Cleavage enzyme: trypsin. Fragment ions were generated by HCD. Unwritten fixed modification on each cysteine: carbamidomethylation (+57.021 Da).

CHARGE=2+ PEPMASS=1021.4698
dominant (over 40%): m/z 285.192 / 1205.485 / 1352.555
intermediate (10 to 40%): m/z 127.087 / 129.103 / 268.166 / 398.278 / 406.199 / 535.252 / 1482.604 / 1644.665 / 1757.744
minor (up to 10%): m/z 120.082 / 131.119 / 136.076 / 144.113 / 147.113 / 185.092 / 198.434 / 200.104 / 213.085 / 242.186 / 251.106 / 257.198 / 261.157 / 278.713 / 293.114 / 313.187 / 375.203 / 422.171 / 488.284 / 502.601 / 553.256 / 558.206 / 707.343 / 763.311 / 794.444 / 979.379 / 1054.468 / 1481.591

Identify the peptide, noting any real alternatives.
(carb)-IKIYEFPETDDEEENK
Assignment confidence: 0.98

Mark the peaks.
Imm-F = 120.082; a1 = 129.103; Imm-Y = 136.076; y1 = 147.113; internal-KI = 242.186; a2 = 257.198; y2 = 261.157; b2-NH3 = 268.166; b2 = 285.192; internal-YE = 293.114; b3 = 398.278; internal-IYE = 406.199; internal-PETDD = 558.206; y6 = 763.311; y8 = 979.379; y10 = 1205.485; y11 = 1352.555; y12 = 1481.591; y13 = 1644.665; y14 = 1757.744

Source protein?
Septin-7 (SEPTIN7, Q16181), residues 220 to 235.